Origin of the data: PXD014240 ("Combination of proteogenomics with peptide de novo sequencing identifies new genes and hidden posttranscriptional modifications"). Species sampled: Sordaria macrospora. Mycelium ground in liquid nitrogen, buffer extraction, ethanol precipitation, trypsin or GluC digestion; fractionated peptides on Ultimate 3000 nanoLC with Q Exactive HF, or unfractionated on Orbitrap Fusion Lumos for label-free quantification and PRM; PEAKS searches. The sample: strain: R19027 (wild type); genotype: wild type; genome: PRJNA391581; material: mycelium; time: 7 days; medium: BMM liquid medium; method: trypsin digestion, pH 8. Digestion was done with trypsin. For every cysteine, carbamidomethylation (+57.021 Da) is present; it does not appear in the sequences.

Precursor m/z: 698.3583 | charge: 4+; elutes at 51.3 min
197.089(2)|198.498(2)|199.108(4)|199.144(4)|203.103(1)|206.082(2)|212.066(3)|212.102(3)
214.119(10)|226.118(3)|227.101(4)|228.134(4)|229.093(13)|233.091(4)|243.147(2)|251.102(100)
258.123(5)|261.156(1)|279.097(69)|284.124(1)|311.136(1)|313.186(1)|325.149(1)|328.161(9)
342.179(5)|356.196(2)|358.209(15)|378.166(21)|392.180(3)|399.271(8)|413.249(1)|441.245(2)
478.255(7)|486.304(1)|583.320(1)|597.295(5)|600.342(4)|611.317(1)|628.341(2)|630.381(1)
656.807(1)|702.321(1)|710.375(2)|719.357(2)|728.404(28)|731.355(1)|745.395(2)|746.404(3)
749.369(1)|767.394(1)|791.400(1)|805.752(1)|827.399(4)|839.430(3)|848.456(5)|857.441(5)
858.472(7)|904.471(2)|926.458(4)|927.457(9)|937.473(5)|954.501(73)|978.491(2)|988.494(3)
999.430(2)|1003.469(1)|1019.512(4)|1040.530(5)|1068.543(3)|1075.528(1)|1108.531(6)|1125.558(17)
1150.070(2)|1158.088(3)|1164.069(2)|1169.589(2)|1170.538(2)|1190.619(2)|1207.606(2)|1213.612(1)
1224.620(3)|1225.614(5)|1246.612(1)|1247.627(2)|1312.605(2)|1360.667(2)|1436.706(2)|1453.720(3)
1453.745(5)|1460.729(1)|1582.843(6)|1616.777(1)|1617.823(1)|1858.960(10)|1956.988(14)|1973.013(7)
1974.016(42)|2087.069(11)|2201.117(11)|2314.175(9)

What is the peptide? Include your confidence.
DYVVNNIDYLKTQVGNPEGANKPNK
Confidence: confident

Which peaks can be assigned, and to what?
261.156: y2+
358.209: y3+
486.304: y4+
600.342: y5+
728.404: y7+
857.441: y8+
954.501: y9+
1068.543: y10+
1125.558: y11+
1224.620: y12+
1453.745: y14+
1973.013: y18+
2314.175: y21+
279.097: b2+
378.166: b3+
243.147: y2-H2O+
583.320: y5-NH3+
356.196: y7-NH3++
839.430: y8-H2O+
937.473: y9-NH3+
1108.531: y11-NH3+
1207.606: y12-NH3+
1436.706: y14-NH3+
978.491: y18-NH3++
251.102: a2+
199.108: internal-PE-CO
199.144: internal-VV
212.102: internal-NP
214.119: internal-VN
227.101: internal-PE
228.134: internal-NI
229.093: internal-NN
284.124: internal-PEG
313.186: internal-VVN
328.161: internal-VNN
342.179: internal-NNI
392.180: internal-IDY
441.245: internal-VNNI
597.295: internal-PEGANK

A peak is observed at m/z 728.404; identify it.
Peak m/z 728.404 -> y7+: the last 7 residues (GANKPNK), charge 1+.

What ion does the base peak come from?
mz=251.102; ion=a2+; description=the first 2 residues (DY), charge 1+, minus CO